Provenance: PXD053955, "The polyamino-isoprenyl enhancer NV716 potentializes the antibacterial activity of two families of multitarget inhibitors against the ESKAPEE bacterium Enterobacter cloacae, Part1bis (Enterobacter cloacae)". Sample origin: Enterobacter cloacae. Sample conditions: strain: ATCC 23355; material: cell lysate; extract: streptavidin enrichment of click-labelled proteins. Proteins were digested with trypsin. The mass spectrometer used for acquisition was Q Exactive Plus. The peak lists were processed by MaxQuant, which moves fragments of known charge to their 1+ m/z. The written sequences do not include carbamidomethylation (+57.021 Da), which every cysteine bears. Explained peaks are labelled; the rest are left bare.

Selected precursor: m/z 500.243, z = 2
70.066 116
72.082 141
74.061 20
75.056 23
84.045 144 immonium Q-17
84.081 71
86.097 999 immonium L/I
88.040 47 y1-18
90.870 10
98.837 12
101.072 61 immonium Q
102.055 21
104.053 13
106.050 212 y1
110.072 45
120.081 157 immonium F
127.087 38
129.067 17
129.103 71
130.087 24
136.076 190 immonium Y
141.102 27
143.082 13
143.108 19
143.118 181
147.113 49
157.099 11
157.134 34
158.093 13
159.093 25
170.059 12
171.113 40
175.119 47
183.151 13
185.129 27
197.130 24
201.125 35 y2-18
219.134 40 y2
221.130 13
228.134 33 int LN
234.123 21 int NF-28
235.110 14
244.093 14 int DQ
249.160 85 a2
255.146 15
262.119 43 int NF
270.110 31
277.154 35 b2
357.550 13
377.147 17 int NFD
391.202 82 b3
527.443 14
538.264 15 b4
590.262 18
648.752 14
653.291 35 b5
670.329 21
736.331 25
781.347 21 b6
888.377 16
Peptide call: YLNFDQLS (firm, 98%)
Chemical formula: C46H66N10O15
Theoretical neutral mass: 998.4709 Da
Precursor neutral mass: 998.471 Da